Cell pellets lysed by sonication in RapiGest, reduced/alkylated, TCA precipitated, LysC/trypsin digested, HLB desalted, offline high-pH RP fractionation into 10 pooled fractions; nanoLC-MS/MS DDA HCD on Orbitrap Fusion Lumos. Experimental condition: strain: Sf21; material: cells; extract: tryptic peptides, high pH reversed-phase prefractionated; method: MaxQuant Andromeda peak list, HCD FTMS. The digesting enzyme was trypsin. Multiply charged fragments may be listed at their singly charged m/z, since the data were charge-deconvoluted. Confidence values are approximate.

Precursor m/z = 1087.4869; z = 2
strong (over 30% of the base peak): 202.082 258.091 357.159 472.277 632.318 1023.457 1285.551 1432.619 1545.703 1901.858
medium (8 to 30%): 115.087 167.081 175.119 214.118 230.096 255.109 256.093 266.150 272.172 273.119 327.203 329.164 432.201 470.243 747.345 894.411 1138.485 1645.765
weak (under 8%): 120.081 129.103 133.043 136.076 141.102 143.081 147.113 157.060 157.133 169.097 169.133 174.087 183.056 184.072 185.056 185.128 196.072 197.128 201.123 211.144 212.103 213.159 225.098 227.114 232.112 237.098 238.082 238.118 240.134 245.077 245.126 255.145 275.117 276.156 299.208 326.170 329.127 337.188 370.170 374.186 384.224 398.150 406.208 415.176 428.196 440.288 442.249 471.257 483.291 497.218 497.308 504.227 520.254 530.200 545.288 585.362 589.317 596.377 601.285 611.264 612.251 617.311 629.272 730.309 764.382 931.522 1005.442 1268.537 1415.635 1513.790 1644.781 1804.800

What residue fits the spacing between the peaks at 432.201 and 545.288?
The spacing of 113.087 matches leucine or isoleucine (L/I), whose residue mass is 113.084.

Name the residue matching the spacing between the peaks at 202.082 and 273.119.
The residue mass of alanine (A) is 71.037, which matches the gap of 71.037.

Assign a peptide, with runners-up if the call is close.
NSAPC[+57.0215]VIFFDEFDSLC[+57.0215]PR
Confidence in the match: firm
Alternatives: none

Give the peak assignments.
imm F (120.08), imm C(cam) (133.04), int(AP-CO) (141.10), int(AP) (169.10), a2 (174.09), y1 (175.12), b2-H2O (184.07), b2-NH3 (185.06), int(SL) (201.12), b2 (202.08), int(VI) (213.16), int(PC[+57.0215]-CO) (230.10), int(DE) (245.08), a3 (245.13), b3-H2O (255.11), y2-NH3 (255.15), b3-NH3 (256.09), int(PC[+57.0215]) (258.09), y2 (272.17), b3 (273.12), int(APC[+57.0215]) (329.13), int(PC[+57.0215]V) (357.16), b4 (370.17), y3-NH3 (415.18), int(APC[+57.0215]V) (428.20), y3 (432.20), int(PC[+57.0215]VI) (470.24), b5 (530.20), y4 (545.29), b6-H2O (611.26), int(PC[+57.0215]VIF) (617.31), b6 (629.27), y5 (632.32), y6 (747.35), int(PC[+57.0215]VIFF) (764.38), y7 (894.41), y8-H2O (1005.44), y8 (1023.46), y9 (1138.49), y10 (1285.55), y11 (1432.62), y12 (1545.70), y13 (1644.78), y14 (1804.80), y15 (1901.86)

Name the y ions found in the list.
y1, y2, y3, y4, y5, y6, y7, y8, y9, y10, y11, y12, y13, y14 and y15.

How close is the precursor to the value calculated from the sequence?
The error is -0.7 ppm, given a calculated m/z of 1087.4877.

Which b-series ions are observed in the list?
b2, b3, b4, b5 and b6.